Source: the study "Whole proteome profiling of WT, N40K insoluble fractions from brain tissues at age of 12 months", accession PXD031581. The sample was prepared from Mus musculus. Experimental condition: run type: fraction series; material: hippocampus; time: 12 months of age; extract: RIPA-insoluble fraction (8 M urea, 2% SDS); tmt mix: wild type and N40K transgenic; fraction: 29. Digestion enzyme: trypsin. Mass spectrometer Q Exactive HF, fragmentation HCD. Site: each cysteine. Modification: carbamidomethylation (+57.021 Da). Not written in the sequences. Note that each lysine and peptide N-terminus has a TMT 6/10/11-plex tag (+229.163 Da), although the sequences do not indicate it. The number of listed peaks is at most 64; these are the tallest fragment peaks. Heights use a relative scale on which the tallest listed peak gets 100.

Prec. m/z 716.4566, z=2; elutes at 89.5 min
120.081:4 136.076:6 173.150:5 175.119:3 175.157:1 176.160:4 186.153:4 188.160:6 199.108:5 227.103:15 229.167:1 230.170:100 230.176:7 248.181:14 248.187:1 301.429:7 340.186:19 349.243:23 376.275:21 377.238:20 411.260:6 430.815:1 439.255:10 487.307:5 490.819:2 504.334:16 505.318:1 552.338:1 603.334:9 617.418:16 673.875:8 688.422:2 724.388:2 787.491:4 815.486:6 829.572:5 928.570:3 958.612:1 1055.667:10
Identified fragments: cleaved tag 230.170; a1 349.243; y1 376.275; b1 377.238; int PEL 340.186; y2 504.334; y3 617.418; int PELV 439.255; y7 1055.667; b3 603.334; b5 815.486; y2-NH3 487.307; y5 829.572; immonium F 120.081; a5 787.491; b6 928.570; y6 958.612; int PELVI 552.338
Matches:
- FPELVIQK: 0.99
Modified residues: only the fixed ones; Error: +5.8 ppm; Matched intensity: 73%; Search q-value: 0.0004; Protein: Protocadherin 17 (Pcdh17, Q5HZI5); Observed mass: 1430.899 Da